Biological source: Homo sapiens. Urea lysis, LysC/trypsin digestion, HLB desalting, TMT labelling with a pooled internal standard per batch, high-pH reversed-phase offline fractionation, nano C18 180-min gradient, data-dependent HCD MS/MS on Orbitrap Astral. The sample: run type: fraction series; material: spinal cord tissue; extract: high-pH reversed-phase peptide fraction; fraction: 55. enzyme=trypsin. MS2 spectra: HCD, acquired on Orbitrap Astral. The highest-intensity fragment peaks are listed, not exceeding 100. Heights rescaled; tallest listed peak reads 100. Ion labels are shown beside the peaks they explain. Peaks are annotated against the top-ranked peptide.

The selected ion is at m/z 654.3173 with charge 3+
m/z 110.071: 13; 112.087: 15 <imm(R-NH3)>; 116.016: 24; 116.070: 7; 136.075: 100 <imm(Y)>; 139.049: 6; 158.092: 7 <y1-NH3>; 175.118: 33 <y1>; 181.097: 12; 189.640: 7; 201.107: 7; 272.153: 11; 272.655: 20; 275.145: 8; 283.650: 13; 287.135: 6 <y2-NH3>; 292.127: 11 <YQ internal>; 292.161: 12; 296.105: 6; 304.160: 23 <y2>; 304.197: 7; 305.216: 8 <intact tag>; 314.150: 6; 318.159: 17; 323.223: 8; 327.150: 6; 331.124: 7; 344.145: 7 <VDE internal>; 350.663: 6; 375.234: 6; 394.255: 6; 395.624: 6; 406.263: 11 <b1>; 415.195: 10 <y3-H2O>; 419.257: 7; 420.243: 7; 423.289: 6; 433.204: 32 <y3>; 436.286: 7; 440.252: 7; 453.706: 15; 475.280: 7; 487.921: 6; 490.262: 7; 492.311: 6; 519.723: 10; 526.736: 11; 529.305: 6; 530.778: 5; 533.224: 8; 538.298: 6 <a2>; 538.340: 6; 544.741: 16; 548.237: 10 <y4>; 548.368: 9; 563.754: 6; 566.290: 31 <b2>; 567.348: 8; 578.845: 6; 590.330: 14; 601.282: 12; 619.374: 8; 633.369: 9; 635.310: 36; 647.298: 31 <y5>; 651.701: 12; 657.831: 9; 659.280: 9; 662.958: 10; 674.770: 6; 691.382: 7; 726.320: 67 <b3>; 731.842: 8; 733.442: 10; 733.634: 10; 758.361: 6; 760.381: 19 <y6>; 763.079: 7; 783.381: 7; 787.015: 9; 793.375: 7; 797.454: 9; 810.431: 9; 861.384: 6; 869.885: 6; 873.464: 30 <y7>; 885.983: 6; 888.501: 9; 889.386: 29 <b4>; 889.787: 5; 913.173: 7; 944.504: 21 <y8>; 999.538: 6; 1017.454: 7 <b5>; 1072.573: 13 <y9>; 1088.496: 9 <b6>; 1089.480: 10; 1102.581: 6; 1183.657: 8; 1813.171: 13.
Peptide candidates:
  [TMTpro]-TC[Carbamidomethyl]C[Carbamidomethyl]YQALLVDEER, 99%
PTMs: a TMTpro tag on the N-terminus, carbamidomethylation on C2 and carbamidomethylation on C3 | Elemental formula: C76[13C]7H134N20[15N]2O28S2 | Calculated mass: 1959.9355 Da | Error: -2.8 ppm | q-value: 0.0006 | Protein match: Semaphorin-3B (SEMA3B, Q13214) | Species: Homo sapiens